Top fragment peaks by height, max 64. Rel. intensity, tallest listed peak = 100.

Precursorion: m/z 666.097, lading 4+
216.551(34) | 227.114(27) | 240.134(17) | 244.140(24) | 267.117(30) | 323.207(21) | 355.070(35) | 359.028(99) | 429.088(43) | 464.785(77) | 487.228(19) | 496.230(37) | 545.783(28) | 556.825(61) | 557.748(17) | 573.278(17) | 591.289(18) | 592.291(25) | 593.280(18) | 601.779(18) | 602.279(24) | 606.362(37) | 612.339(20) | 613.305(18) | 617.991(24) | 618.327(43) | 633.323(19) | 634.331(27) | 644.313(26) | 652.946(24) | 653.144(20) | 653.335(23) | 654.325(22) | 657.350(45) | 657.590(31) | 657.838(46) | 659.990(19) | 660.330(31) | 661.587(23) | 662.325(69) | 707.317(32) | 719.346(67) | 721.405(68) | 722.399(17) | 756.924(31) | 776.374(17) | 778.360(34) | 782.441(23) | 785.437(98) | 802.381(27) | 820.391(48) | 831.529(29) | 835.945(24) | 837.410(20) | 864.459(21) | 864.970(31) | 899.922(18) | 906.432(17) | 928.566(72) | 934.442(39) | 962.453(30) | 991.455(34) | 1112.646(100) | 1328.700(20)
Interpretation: SRPYSAGTNGTGAISEPSPPKPSFKK
Reliability: 0.99
Chemical formula: C117H185N33O38; Theoretical neutral mass: 2660.3558 Da; Matched intensity: 55%; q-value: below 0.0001; Organism: Mus musculus; Measured neutral mass: 2660.359 Da; Order taken from the database: S1-R2, P3-S5, S15-E16, P17-S18, P19-K21, P22-K26
Peak labels: 606.362 [y5]; 928.566 [y8]; 464.785 [y8^2]; 1112.646 [y10]; 556.825 [y10^2]; 1328.700 [y12]; 721.405 [y13^2]; 756.924 [y14^2]; 785.437 [y15^2]; 835.945 [y16^2]; 864.459 [y17^2]; 244.140 [b2]; 591.289 [b5]; 662.325 [b6]; 719.346 [b7]; 820.391 [b8]; 934.442 [b9]; 991.455 [b10]; 496.230 [b10^2]; 612.339 [y11-H2O^2]; 227.114 [b2-NH3]; 487.228 [b4-NH3]; 573.278 [b5-H2O]; 644.313 [b6-H2O]; 802.381 [b8-H2O]; 601.779 [b13-H2O^2]; 602.279 [b13-NH3^2]; 634.331 [a6]; 661.587 [parent-H2O^4]; 323.207 [int. PPK]

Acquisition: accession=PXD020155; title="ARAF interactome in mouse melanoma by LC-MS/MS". The analysed material came from Mus musculus. Conditions of this sample: strain: NRAS-mutated mouse melanoma cells; material: cultured melanoma cells; medium: HAM F-12 with 10% fetal bovine serum; extract: anti-ARAF immunoprecipitation, on-bead tryptic digest. Proteins were proteolysed with trypsin. Instrument: Q Exactive HF-X (fragmentation by HCD).